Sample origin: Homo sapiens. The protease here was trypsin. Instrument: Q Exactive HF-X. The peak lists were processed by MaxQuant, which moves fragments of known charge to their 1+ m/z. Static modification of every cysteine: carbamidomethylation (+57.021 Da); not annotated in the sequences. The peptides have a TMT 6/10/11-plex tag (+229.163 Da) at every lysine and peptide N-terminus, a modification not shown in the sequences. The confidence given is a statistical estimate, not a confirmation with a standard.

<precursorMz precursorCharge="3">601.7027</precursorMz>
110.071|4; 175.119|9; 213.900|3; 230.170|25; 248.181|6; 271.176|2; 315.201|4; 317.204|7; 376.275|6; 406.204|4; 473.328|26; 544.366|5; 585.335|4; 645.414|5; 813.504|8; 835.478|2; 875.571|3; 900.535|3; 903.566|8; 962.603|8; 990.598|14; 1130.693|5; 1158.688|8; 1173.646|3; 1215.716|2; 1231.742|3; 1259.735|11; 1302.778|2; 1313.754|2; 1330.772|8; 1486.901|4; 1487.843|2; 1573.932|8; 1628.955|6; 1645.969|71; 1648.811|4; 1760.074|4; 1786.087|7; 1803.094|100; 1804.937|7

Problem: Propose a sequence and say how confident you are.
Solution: STQKSPATAPK (prob. 0.99)

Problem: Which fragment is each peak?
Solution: {"cleaved tag": 230.170, "b1": 317.204, "y1": 376.275, "y2": 473.328, "y3": 544.366, "y4": 645.414, "y6": 813.504, "a4": 875.571, "y7": 900.535, "b4": 903.566, "a5": 962.603, "b5": 990.598, "a7": 1130.693, "b7": 1158.688, "a8": 1231.742, "b8": 1259.735, "a9": 1302.778, "b9-NH3": 1313.754, "b9": 1330.772, "y10": 1486.901, "p": 1803.094}

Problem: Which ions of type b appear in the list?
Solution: b1, b4, b5, b7, b8 and b9.